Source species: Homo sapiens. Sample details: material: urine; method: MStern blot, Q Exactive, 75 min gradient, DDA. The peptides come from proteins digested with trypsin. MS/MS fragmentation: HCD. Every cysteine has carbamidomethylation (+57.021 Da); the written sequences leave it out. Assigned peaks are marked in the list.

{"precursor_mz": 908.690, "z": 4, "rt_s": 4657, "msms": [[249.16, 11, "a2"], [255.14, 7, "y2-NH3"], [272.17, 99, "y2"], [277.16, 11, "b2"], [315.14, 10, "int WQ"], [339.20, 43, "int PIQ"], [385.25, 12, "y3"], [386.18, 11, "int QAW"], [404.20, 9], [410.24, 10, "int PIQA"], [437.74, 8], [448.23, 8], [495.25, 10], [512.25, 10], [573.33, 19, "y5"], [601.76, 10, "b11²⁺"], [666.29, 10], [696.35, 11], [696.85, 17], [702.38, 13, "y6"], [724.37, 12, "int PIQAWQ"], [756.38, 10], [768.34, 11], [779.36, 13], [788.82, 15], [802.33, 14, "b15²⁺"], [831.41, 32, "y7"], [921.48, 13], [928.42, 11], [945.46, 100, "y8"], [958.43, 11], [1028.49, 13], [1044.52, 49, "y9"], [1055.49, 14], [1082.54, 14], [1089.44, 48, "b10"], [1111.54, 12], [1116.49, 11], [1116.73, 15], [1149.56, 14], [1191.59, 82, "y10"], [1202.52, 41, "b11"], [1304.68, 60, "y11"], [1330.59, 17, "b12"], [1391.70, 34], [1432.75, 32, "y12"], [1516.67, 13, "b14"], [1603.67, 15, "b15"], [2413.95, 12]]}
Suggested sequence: YLCGAHSDGQLQEGSPIQAWQLFVNEESTIPR picked at isotope +1 (confidence 90%)
Modified residues: only the fixed ones
Elemental formula: C159H240N44O52S
Theoretical neutral mass: 3629.7209 Da
Explained intensity: 71%
Observed mass: 3630.731 Da (M+1 peak)